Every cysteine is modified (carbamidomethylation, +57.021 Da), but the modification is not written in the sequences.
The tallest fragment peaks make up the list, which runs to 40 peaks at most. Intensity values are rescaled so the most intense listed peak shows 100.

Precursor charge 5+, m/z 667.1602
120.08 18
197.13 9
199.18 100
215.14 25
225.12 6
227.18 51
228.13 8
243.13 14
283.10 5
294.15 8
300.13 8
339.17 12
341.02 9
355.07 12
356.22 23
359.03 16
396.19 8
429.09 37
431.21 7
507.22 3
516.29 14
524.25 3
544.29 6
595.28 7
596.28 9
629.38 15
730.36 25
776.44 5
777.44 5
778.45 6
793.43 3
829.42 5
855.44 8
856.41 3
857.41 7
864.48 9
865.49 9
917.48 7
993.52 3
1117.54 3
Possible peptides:
#1 IIEINGQSVVATAHEKIVQALSNSVGEIHM[Oxidation]K - 90%
Modified residues: oxidation on M30; Molecular formula: C144H243N41O47S; Theoretical neutral mass: 3330.7606 Da; Precursor mass error: +1.2 ppm; Bonds covered: 8 of 30; From protein: Amyloid-beta A4 precursor protein-binding family A member 2 (APBA2, Q99767); Taxon: Homo sapiens; Measured neutral mass: 3330.765 Da; Order not fixed by the main ion series: I4-V9, V10-S24, G26-E27, M30-K31
Ions assigned:
199.18,a2
215.14,int IE-28
225.12,int IE-18
227.18,b2
228.13,int IN
243.13,int IE
294.15,y2
300.13,int NGQ
356.22,b3
431.21,y3
544.29,y4
730.36,y6
793.43,y22^3
829.42,y7

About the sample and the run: Biological source: Homo sapiens. The enzyme used for digestion was trypsin. Peptide fragmentation: HCD.